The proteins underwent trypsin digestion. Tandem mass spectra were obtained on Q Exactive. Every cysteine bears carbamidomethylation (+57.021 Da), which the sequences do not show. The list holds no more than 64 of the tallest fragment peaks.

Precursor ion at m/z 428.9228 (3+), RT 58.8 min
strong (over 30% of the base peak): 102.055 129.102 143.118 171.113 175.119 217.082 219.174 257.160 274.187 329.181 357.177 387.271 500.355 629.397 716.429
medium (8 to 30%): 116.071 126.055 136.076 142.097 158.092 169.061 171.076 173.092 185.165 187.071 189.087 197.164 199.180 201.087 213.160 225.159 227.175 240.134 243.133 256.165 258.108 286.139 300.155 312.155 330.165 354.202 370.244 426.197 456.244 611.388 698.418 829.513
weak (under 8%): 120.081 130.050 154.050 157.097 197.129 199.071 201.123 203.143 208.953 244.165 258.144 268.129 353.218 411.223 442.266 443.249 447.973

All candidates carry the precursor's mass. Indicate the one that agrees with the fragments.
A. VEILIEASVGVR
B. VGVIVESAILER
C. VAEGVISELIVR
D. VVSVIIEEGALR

(C)
Count of matched b and y ions: 2 for A, 3 for B, 11 for C and 1 for D.

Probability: 99%
Identified fragments: 175.119 is y1 | 274.187 is y2 | 387.271 is y3 | 500.355 is y4 | 629.397 is y5 | 716.429 is y6 | 829.513 is y7 | 171.113 is b2 | 300.155 is b3 | 357.177 is b4 | 456.244 is b5 | 158.092 is y1-NH3 | 257.160 is y2-NH3 | 370.244 is y3-NH3 | 611.388 is y5-H2O | 698.418 is y6-H2O | 143.118 is a2 | 329.181 is a4 | 129.102 is GV-CO internal | 157.097 is GV internal | 169.061 is EG-H2O internal | 173.092 is AE-CO internal | 185.165 is VI-CO internal | 187.071 is EG internal | 189.087 is SE-CO internal | 199.071 is SE-H2O internal | 199.180 is LI-CO internal | 201.087 is AE internal | 201.123 is IS internal | 213.160 is VI internal | 217.082 is SE internal | 227.175 is LI internal | 243.133 is EL internal | 258.108 is AEG internal | 268.129 is EGV-H2O internal | 286.139 is EGV internal | 312.155 is ISE-H2O internal | 330.165 is ISE internal | 443.249 is ISEL internal | 102.055 is imm E